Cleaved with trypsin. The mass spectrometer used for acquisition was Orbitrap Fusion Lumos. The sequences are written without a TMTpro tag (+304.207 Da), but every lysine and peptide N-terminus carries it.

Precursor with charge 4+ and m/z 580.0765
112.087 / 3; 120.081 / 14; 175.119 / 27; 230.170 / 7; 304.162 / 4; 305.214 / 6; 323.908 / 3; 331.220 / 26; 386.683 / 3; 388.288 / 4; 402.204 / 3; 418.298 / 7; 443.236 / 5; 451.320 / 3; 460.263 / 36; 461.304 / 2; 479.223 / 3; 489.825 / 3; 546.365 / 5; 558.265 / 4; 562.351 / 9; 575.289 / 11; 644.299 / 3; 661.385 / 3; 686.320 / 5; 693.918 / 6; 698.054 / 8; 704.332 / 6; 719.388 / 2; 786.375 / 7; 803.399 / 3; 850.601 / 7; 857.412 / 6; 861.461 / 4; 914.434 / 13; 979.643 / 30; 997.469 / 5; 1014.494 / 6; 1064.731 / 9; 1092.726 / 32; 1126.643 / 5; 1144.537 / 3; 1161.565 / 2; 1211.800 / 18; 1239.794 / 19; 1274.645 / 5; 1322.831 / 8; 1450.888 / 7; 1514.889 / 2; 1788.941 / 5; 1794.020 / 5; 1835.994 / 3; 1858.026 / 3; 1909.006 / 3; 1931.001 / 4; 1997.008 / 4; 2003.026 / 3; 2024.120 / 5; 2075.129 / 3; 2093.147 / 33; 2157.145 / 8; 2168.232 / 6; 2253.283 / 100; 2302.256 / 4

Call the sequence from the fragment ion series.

Precursor m/z = 580.0765, charge = 4+, neutral mass = 2316.277 Da.

In the y series, reading runs from the C-terminus and begins at water plus a proton (19.018):
y1 175.119: +156.101 = R
y2 331.220: +156.101 = R
y3 460.263: +129.043 = E
y4 575.289: +115.026 = D
y5 704.332: +129.043 = E
y6 803.399: +99.067 = V
Intact peptide (MH+) less the final y ion: 1513.89 = a stretch that the mass alone does not identify

From a start of one proton (1.007), the b ions read from the N-terminal end:
b1 418.298: +417.291 = L/I with the terminal +304.21
b2 850.601: +432.303 = K(+304.21)
b3 979.643: +129.042 = E
b4 1092.726: +113.083 = L/I
b5 1239.794: +147.068 = F
b7 1514.889: +275.095 = a mass that would fit M(+15.99) + Q
b? 1858.026: +343.137 = a stretch that the mass alone does not identify
From the final b ion to the full peptide (MH+, water subtracted): 441.25 = a stretch that the mass alone does not identify

Result: LKELF[gap 275.095]VEDERR, incomplete where a mass is shown. L = Leu or Ile.

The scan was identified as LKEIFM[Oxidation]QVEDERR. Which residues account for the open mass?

- M[Oxidation]Q: calculated 275.094, observed 275.095
Whole peptide: calculated 2316.276 Da, measured 2316.277.

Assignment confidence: 0.99
Ions assigned: y3 at 460.263 | b4 at 1092.726 | b3 at 979.643 | y1 at 175.119 | y2 at 331.220 | b5 at 1239.794 | a5 at 1211.800 | Imm-F at 120.081 | y7-NH3 at 914.434 | y4 at 575.289 | int. KE at 562.351 | a4 at 1064.731 | b6-CH4SO at 1322.831 | b2 at 850.601 | b7-CH4SO at 1450.888 | b1 at 418.298 | y6-NH3 at 786.375 | y5 at 704.332 | cleaved tag at 305.214 | y8-CH4SO at 1014.494 | b6^2+ at 693.918 | y5-H2O at 686.320 | y10-CH4SO at 1274.645 | b10-CH4SO at 1794.020 | y3-NH3 at 443.236 | y4-NH3 at 558.265 | Imm-R-NH3 at 112.087 | y6 at 803.399 | y6^2+ at 402.204 | b10 at 1858.026 | y12-CH4SO at 1835.994 | y9-CH4SO at 1161.565 | b7 at 1514.889